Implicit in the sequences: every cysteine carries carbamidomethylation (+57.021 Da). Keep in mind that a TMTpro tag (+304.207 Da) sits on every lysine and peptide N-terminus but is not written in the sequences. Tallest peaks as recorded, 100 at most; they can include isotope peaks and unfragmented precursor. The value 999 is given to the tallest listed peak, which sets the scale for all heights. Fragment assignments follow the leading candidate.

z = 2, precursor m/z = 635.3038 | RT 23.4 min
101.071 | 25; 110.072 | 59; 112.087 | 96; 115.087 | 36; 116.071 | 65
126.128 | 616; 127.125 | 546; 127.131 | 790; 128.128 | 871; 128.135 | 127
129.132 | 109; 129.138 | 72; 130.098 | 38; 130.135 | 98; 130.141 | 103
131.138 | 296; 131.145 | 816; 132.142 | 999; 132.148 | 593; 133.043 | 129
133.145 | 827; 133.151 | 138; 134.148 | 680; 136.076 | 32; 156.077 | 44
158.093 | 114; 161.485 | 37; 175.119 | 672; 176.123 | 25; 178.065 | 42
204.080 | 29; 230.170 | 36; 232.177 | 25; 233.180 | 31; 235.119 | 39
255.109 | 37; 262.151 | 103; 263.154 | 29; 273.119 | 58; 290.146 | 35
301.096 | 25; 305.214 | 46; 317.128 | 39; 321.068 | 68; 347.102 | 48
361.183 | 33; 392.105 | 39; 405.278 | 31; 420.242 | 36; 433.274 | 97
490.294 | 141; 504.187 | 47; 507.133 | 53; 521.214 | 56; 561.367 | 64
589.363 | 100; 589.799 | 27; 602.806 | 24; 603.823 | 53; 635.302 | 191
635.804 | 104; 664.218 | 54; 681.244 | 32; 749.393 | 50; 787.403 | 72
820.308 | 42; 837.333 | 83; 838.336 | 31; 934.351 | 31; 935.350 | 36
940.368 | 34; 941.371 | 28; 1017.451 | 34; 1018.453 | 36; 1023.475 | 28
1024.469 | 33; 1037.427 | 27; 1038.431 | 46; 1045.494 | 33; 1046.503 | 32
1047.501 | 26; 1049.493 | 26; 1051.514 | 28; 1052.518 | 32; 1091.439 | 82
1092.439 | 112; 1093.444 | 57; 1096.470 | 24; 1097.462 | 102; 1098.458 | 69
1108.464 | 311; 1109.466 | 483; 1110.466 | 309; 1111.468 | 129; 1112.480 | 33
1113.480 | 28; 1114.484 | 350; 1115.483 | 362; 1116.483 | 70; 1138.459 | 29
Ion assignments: 175.119 [y1 +R], 290.146 [y2 +D], 361.183 [y3 +A], 521.214 [y4 +C], 681.244 [y5 +C], 837.333 [y7 +GV], 433.274 [b1 +Q], 490.294 [b2 +G], 589.363 [b3 +V], 749.393 [b4 +C], 158.093 [y1-NH3], 273.119 [y2-NH3], 504.187 [y4-NH3], 664.218 [y5-NH3], 820.308 [y7-NH3], 405.278 [a1], 561.367 [a3], 635.302 [precursor++], 317.128 [int. GVC], 347.102 [int. CAD], 392.105 [int. CCA], 507.133 [int. CCAD], 101.071 [imm(Q)], 112.087 [imm(R-NH3)], 133.043 [imm(C(cam))], 305.214 [tag ion], 126.128 [reporter], 127.125 [reporter], 127.131 [reporter], 128.128 [reporter], 128.135 [reporter], 129.132 [reporter], 129.138 [reporter], 130.135 [reporter], 130.141 [reporter], 131.138 [reporter], 131.145 [reporter], 132.142 [reporter], 132.148 [reporter], 133.145 [reporter], 133.151 [reporter], 134.148 [reporter], 176.123 [y1 M+1], 635.804 [precursor++ M+1], 838.336 [y7 M+1]
Call: QGVCCADR
Certainty: high
Mods: only the fixed ones | Molecular formula: C43[13C]7H85N15[15N]2O17S2 | Calculated monoisotopic mass: 1268.5926 Da | Precursor error: +0.3 ppm | Intensity explained: 72% | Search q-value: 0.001 | Protein match: Progranulin (GRN, P28799) | Protein positions: 548-555 | Organism: Homo sapiens | Residues whose order the peaks leave open: none

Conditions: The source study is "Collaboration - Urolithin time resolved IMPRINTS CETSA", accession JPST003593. The analysed material came from Homo sapiens. The sample: strain: HEK293; material: cells; fraction: 2. Digestion protease: trypsin. The measurements used Q Exactive as the mass spectrometer and HCD for fragmentation.